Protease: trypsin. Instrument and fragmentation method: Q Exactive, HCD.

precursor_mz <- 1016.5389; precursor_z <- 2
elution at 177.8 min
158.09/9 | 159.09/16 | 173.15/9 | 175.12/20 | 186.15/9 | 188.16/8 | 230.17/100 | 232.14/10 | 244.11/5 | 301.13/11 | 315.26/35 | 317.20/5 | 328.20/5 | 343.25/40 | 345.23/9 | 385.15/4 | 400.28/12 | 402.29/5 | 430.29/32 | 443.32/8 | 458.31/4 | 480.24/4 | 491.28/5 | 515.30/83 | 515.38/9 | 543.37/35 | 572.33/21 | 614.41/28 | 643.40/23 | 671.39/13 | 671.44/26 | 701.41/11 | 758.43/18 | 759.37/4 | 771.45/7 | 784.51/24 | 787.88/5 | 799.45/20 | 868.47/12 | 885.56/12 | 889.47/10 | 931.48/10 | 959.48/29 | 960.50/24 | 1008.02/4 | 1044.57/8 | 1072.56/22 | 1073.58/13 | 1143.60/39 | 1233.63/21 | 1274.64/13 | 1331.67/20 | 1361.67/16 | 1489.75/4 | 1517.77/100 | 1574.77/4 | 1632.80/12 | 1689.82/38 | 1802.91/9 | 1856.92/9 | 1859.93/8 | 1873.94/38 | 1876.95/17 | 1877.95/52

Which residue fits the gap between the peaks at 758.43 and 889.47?
A residue mass of 131.04, that of methionine (M), matches the observed gap of 131.04.

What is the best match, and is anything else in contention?
(+229.16)-LGN(+0.98)GVQC(+57.02)LAMGWGLLGR
How sure: near certain
Other contenders: none found

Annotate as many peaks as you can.
230.17 cleaved tag, 515.30 b3, 343.25 b1, 1143.60 b9, 1689.82 y16, 315.26 a1, 959.48 b7, 960.50 y9, 643.40 a5, 1072.56 b8, 1233.63 y11, 572.33 b4, 799.45 b6, 175.12 y1, 1331.67 b11, 758.43 y7, 1361.67 y12, 159.09 imm(W), 1073.58 y10, 1274.64 b10, 671.39 b5, 400.28 b2, 1632.80 y15, 701.41 y6, 301.13 int GWG, 232.14 y2, 889.47 y8, 931.48 a7, 345.23 y3, 158.09 y1-NH3, 1044.57 a8, 328.20 y3-NH3, 244.11 int GW, 1574.77 b13, 1008.02 precursor-NH3^2+, 458.31 y4

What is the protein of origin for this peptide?
Neutrophil elastase (ELANE, P08246), residues 145 to 161.

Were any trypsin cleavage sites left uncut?
None present.

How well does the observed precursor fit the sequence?
Theoretical m/z 1016.5371; mass error +1.8 ppm.

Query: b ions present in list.
b1, b2, b3, b4, b5, b6, b7, b8, b9, b10, b11 and b13.